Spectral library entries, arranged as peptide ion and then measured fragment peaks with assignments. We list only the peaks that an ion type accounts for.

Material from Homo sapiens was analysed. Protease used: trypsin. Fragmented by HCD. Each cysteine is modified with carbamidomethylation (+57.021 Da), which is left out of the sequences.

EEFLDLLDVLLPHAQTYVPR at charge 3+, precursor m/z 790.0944
110.073(2) imm(H)
120.082(35) imm(F)
187.109(2) internal-DV-CO
201.124(8) internal-LD-CO
213.161(4) internal-VL
215.104(6) internal-DV
229.119(12) internal-LD
231.098(15) a2
233.166(8) internal-FL-CO
235.120(11) internal-PH
241.083(9) b2-H2O
255.147(2) y2-NH3
259.093(28) b2
261.161(5) internal-FL
272.174(8) y2
328.188(19) internal-LDV
342.203(12) internal-LDL
376.188(16) internal-FLD
388.151(15) b3-H2O
406.163(12) b3
441.272(13) internal-LLDV
457.234(9) internal-DLLD
486.258(13) y8 2+
489.273(2) internal-FLDL
501.237(5) b4-H2O
534.786(30) y9 2+
591.326(10) y10 2+
616.268(8) b5-H2O
634.275(2) b5
647.872(5) y11 2+
697.404(2) y12 2+
697.911(2) y12 2+ iso1
754.918(12) y13 2+
763.414(7) y6
811.462(9) y14 2+
811.962(10) y14 2+ iso1
834.450(17) y7
867.999(2) y15 2+
925.512(8) y16 2+
971.514(9) y8
1068.563(100) y9
1181.647(18) y10
1294.731(9) y11
Assignment confidence: almost certain

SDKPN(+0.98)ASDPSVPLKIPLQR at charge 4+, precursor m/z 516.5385
157.098(4) internal-PS-CO
167.083(14) internal-PS-H2O
175.073(8) a2
175.121(6) y1
183.151(17) internal-PL-CO
185.093(14) internal-PS
203.068(13) b2
211.146(11) internal-PL
213.089(5) internal-PN(+0.98)
242.188(5) internal-LK
257.163(14) y4 2+
272.127(3) b5 2+
284.126(6) internal-PN(+0.98)A
303.180(4) y2
307.645(4) b6 2+
313.153(3) b3-H2O
322.217(13) y8 3+
339.241(18) internal-PLK
371.159(3) internal-PN(+0.98)AS
377.752(6) y6 2+
399.670(5) b8-H2O 2+
412.221(3) internal-KPN(+0.98)A
416.265(7) y3
416.602(11) y11 3+
452.326(13) internal-PLKI
482.822(73) y8 2+
486.186(20) internal-PN(+0.98)ASD
494.299(3) internal-PSVPL
496.291(5) y4-NH3
513.318(100) y4
525.235(5) b5-H2O
532.355(11) y9 2+
543.247(8) b5
575.872(6) y10 2+
596.273(10) b6-H2O
614.282(28) b6
622.396(4) internal-PSVPLK
624.400(49) y11 2+
626.403(36) y5
681.914(3) y12 2+
683.303(4) b7-H2O
701.321(5) b7
754.499(28) y6
798.331(6) b8-H2O
816.342(27) b8
867.588(10) y7
964.637(50) y8
982.419(13) b10-H2O
1000.424(6) b10
Assignment confidence: almost certain

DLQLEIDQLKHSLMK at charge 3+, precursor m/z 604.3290
129.102(13) y1-H2O
130.086(3) y1-NH3
147.112(6) y1
201.123(100) a2
215.137(4) internal-LE-CO
225.122(4) internal-LE-H2O
229.117(23) b2
242.149(4) internal-LQ
243.133(5) internal-LE
278.151(6) y2
357.175(27) b3
478.265(4) y4
550.302(13) y9 2+
582.278(5) b5-NH3
606.837(20) y10 2+
615.325(13) y5
662.853(7) y11-NH3 2+
671.362(23) y11 2+
671.861(26) y11 2+ iso1
727.904(56) y12 2+
743.418(8) y6
783.424(26) y13-NH3 2+
Assignment confidence: almost certain

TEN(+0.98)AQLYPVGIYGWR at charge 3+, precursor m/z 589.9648
136.076(100) imm(Y)
158.093(5) y1-NH3
159.092(3) imm(W)
169.134(43) internal-PV-CO
175.120(16) y1
197.129(13) internal-PV
203.103(11) a2
231.099(6) b2
242.152(5) internal-QL
254.151(14) internal-PVG
315.132(7) internal-N(+0.98)AQ
346.125(3) b3
361.199(3) y2
417.164(3) b4
418.222(26) y3
474.261(5) y8 2+
527.207(4) b5-H2O
545.230(4) b5
581.283(38) y4
640.291(7) b6-H2O
658.306(15) b6
694.371(5) y5
751.391(75) y6
850.458(15) y7
947.516(46) y8
Assignment confidence: almost certain